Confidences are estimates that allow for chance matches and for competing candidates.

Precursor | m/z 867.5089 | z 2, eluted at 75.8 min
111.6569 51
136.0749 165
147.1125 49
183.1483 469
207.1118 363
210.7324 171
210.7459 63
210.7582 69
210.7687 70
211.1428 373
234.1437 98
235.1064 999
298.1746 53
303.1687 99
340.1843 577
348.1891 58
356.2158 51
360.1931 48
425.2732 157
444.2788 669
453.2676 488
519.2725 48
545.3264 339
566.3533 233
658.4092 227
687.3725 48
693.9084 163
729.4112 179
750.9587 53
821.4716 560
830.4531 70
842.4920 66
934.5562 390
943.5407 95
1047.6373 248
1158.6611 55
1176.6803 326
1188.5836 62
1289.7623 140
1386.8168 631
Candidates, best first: {"YAIPLEIIYLTPLSK": "99%"}
PTMs: none; Molecular formula: C85H136N16O22; Monoisotopic mass: 1733.0015 Da; Error: +1.0 ppm; Intensity explained: 89%; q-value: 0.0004; Precursor neutral mass: 1733.003 Da
Fragment matches:
ion	m/z
y1	147.1125
y2	234.1437
y4	444.2788
y5	545.3264
y6	658.4092
y7	821.4716
y8	934.5562
y9	1047.6373
y10	1176.6803
y11	1289.7623
y12	1386.8168
y12 2+	693.9084
b2	235.1064
b3	348.1891
b6	687.3725
y10-H2O	1158.6611
a2	207.1118
internal-IP-CO	183.1483
internal-IP	211.1428
internal-PLS	298.1746
internal-PLE	340.1843
internal-LEI	356.2158
internal-LTPL	425.2732
internal-IPLE	453.2676
internal-PLEII	566.3533
internal-PLEIIY	729.4112
imm Y	136.0749

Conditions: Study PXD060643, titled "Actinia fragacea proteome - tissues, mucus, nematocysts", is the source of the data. The sample comes from Actinia fragacea. Recorded for this sample: extract: SDT buffer protein extract, trypsin digest. Proteins were digested with trypsin. Instrument | Q Exactive HF.